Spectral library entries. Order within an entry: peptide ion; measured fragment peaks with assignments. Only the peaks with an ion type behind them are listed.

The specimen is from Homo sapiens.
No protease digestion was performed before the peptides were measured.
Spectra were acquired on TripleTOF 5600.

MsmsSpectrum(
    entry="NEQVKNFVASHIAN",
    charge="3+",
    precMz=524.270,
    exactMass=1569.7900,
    mz=[110.074, 120.083, 133.062, 216.099, 226.084, 244.093, 278.127, 296.136, 338.180, 372.153, 409.220, 454.239, 471.221, 480.253, 541.275, 595.284, 612.312, 711.368, 711.384, 713.363, 832.428, 843.416, 860.423, 1310.687, 1327.723, 1438.747, 1570.806],
    abundance=[19, 19, 12, 16, 10, 17, 10, 41, 8, 22, 37, 8, 16, 31, 18, 12, 100, 17, 10, 17, 25, 9, 49, 12, 20, 30, 71],
    annotation=["imm H", "imm F", "y1", "a2", "b2-H2O", "b2", "internal ASH-H2O", "internal ASH", "internal SHI", "b3", "internal ASHI", "y4", "b4", "b8²⁺", "y5", "y6-NH3", "y6", "b13-NH3²⁺", "y7", "b6", "a7", "b7-NH3", "b7", "y12-NH3", "y12", "b13", "prec"]
)
ID confidence: very strong